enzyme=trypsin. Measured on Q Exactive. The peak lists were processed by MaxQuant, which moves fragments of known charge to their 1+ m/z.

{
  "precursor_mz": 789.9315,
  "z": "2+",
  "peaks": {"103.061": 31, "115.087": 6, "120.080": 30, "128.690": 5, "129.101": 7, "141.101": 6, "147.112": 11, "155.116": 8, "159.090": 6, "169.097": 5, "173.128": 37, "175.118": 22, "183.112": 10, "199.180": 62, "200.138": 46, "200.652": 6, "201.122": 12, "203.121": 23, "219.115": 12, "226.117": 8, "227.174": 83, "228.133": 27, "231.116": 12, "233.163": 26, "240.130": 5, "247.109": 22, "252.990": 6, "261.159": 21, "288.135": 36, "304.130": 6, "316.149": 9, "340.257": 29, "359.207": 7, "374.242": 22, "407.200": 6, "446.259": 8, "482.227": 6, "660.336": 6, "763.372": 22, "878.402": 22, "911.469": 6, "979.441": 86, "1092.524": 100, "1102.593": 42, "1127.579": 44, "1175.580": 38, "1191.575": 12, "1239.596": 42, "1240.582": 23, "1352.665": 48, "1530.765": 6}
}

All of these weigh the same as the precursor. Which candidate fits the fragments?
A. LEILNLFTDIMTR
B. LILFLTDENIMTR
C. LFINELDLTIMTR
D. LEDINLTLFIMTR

Selected: B, LILFLTDENIMTR. Matched b and y fragment ions: 2 for A, 10 for B, 4 for C and 2 for D.

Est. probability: 99%
Fragment annotation: 1092.524 = y9, 979.441 = y8, 227.174 = b2, 199.180 = a2, 1352.665 = y11, 200.138 = NI-CO internal, 1239.596 = y10, 120.080 = imm F, 340.257 = b3, 228.133 = NI internal, 233.163 = LF-CO internal, 374.242 = ILF internal, 878.402 = y7, 763.372 = y6, 175.118 = y1, 261.159 = LF internal, 407.200 = y3